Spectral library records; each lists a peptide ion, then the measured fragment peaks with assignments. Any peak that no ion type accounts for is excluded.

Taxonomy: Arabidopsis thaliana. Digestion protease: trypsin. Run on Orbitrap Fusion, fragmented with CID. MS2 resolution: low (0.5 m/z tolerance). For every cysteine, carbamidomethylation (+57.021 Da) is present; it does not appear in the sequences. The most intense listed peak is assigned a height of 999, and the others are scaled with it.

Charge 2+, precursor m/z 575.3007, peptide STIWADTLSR
481.20 682 y_8²⁺
488.17 371 b_4
566.75 999 p-H2O²⁺
591.26 239 y_5
662.46 640 y_6
663.57 278 y_6 iso1
674.34 258 b_6
848.68 814 y_7
961.60 290 y_8
Probability correct: 98%